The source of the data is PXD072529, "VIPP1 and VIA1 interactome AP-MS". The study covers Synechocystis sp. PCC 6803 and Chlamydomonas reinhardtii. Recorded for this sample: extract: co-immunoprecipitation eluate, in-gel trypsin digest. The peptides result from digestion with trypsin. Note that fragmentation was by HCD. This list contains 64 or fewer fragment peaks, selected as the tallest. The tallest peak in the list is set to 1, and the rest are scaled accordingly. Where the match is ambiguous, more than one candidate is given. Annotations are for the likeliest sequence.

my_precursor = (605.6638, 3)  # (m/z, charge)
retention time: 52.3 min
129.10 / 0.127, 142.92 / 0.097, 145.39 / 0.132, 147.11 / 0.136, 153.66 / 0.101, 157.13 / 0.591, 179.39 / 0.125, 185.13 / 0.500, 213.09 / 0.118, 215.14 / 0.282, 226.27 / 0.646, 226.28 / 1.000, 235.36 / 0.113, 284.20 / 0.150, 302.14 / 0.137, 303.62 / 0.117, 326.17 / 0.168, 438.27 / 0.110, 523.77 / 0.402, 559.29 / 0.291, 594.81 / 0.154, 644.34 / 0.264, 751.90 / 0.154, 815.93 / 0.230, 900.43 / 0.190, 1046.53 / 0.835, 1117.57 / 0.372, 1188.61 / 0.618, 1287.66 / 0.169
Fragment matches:
* 147.11 = y1 +K
* 1046.53 = y9
* 523.77 = y9++
* 1117.57 = y10 +A
* 559.29 = y10++
* 1188.61 = y11 +A
* 594.81 = y11++
* 1287.66 = y12 +V
* 644.34 = y12++
* 815.93 = y15++ +ETL
* 185.13 = b2 +LA
* 129.10 = y1-H2O
* 157.13 = a2
* 215.14 = TL internal
* 284.20 = LVA internal
* 302.14 = AET internal
Candidate peptides:
1) LAETLVAAPSKTEEEVK, probability 90%
Molecular formula: C79H135N19O29
Mass error: +1.2 ppm
Bonds covered: 6 of 16
Source protein: Uncharacterized protein (CHLRE_12g494750v5, A8JDN4)
Protein's organism: Chlamydomonas reinhardtii